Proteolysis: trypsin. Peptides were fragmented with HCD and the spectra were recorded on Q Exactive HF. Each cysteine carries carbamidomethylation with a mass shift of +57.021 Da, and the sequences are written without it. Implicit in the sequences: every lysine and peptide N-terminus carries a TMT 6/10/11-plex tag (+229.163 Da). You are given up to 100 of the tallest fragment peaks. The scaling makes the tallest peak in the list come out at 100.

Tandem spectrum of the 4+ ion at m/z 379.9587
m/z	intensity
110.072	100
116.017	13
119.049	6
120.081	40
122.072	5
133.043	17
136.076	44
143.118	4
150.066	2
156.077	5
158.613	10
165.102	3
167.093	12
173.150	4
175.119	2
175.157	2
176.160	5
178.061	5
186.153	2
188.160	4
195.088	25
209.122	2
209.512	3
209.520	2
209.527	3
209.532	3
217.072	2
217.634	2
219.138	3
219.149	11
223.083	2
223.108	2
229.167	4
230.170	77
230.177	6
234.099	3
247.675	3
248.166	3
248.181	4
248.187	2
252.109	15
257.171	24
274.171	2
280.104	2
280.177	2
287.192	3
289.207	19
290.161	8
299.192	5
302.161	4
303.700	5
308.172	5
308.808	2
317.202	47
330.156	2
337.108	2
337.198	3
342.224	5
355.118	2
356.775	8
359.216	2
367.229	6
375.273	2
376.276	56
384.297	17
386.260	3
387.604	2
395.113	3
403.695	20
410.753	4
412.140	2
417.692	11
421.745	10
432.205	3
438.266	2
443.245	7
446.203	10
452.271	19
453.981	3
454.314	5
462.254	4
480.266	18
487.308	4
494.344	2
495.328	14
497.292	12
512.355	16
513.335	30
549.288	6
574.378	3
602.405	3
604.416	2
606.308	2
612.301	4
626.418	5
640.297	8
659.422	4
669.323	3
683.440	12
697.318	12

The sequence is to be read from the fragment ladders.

Taking the precursor at m/z 379.9587 with its charge of 4+, we get a neutral mass of 1515.806 Da.

The y series is read from the C-terminus and starts from water plus a proton (19.018):
y1 376.276: +357.258 = K(+229.16)
y2 513.335: +137.059 = H
y3 626.418: +113.083 = L/I
y4 683.440: +57.022 = G
End of the y ladder to MH+: 833.37 = an unread stretch

b series from the N-terminal end, starting value H+ (1.007):
b1 317.202: +316.195 = S with the terminal +229.16
b2 480.266: +163.064 = Y
b3 640.297: +160.031 = C(+57.02)
b4 697.318: +57.021 = G

Across the two ladders, b 697.318 to the complement of y 683.440: 137.06 = H

Peptide matched to the spectrum: SYCGHGIHK, computed mass 1515.802 Da. The masses do not tell L from I, so that choice is not read from the ladders.

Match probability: 99%
Identified fragments: 110.072 = immonium H, 133.043 = immonium C(cam), 136.076 = immonium Y, 167.093 = int. GH-CO, 195.088 = int. GH, 230.170 = whole tag, 252.109 = int. GHG, 257.171 = y2²⁺, 274.171 = y5³⁺, 289.207 = a1, 308.172 = int. HGI, 317.202 = b1, 342.224 = y4²⁺, 355.118 = int. CGH, 376.276 = y1, 410.753 = y5²⁺, 412.140 = int. CGHG, 417.692 = b5²⁺, 446.203 = b6²⁺, 452.271 = a2, 462.254 = b2-H2O, 480.266 = b2, 513.335 = y2, 612.301 = a3, 626.418 = y3, 640.297 = b3, 669.323 = a4, 683.440 = y4, 697.318 = b4